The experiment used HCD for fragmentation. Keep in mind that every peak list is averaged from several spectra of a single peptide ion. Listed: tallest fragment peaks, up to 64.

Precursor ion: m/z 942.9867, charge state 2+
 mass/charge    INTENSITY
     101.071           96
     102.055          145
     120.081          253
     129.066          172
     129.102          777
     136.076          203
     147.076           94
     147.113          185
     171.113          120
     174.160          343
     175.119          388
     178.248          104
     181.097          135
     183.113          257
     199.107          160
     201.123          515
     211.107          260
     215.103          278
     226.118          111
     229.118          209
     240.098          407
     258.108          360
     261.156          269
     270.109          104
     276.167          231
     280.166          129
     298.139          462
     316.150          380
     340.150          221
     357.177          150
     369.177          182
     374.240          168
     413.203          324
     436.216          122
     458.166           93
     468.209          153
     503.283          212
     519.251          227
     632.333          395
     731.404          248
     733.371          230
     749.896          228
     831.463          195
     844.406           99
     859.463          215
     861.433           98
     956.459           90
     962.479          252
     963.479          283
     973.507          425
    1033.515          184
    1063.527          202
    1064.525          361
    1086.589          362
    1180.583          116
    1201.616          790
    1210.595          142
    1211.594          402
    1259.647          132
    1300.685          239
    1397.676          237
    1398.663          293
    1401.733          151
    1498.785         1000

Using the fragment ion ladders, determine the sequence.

The precursor sits at m/z 942.9867 with charge 2+, so the neutral mass is 1883.959 Da.

We read the y series from the C-terminus, starting from water plus a proton (19.018):
y1 175.119: +156.101 = R
y2 276.167: +101.048 = T
y4 519.251: +243.084 = a gap that may be D + Q, or E + N, or G + W (this step gives no order)
y5 632.333: +113.082 = L/I
y6 731.404: +99.071 = V
y7 859.463: +128.059 = Q
y8 973.507: +114.044 = N
y9 1086.589: +113.082 = L/I
y10 1201.616: +115.027 = D
y11 1300.685: +99.069 = V
y12 1401.733: +101.048 = T
y13 1498.785: +97.052 = P
Gap between the last y ion and the whole peptide (MH+): 386.18 = a gap (residues unknown)

b series read N-terminus first; origin at a proton (1.007):
b2 215.103: +214.096 = a gap that may be D + V (this step gives no order)
b3 316.150: +101.047 = T

Joining the ladders at b 316.150 and y 1498.785: 71.04 = A

Putting the steps together: <gap 214.096>TAPTVDLNQVL<gap 243.084>TR. This is not a full sequence. L stands for leucine or isoleucine, which have the same mass.

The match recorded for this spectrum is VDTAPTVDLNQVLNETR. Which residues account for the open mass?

214.096 Da is VD, whose residues add up to 214.095.
243.084 Da is NE, whose residues add up to 243.086.
Peptide mass: 1883.959 Da (calculated).

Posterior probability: 0.99
Marked peaks: 175.119 y1 +R, 276.167 y2 +T, 519.251 y4 +NE, 632.333 y5 +L, 731.404 y6 +V, 859.463 y7 +Q, 973.507 y8 +N, 1086.589 y9 +L, 1201.616 y10 +D, 1300.685 y11 +V, 1401.733 y12 +T, 1498.785 y13 +P, 749.896 y13++, 215.103 b2 +VD, 316.150 b3 +T, 298.139 b3-H2O, 369.177 b4-H2O, 357.177 int. LNE, 413.203 int. PTVD, 101.071 imm Q, 102.055 imm E